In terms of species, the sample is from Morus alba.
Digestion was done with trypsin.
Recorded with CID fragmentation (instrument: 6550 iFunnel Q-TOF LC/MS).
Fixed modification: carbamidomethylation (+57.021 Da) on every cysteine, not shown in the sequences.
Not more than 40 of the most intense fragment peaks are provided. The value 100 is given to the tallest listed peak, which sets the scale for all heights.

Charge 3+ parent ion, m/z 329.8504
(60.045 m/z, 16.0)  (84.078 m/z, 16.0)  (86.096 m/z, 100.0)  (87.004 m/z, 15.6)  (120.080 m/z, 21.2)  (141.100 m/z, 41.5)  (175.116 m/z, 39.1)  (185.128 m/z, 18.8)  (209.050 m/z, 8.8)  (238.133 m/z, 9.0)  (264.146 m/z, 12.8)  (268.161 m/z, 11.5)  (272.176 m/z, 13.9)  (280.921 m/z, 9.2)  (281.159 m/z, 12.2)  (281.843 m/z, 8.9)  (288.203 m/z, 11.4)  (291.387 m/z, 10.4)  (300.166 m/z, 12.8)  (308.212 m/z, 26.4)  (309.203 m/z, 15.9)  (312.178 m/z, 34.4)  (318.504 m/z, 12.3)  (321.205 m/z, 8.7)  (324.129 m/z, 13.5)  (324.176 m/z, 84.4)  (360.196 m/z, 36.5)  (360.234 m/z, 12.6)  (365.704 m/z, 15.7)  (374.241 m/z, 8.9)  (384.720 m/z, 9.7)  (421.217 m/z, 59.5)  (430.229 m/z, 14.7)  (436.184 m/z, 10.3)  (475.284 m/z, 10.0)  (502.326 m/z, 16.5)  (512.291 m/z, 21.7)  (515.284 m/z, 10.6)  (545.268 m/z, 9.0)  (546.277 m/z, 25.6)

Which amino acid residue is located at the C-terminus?
Arginine, R.

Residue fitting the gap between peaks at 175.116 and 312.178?
The spacing comes out at 137.062. That corresponds to histidine (H), residue mass 137.059.

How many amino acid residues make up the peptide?
It has 8 residues.

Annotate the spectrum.
y1 +R = 175.116 | y2 +H = 312.178 | y4 +SL = 512.291 | y6++ +FA = 365.704 | y7++ +E = 430.229 | y7-H2O++ = 421.217 | b5-H2O = 545.268 | prec-NH3+++ = 324.176 | S immonium = 60.045 | L/I immonium = 86.096 | F immonium = 120.080

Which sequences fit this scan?
KEFASLHR
Match confidence: confident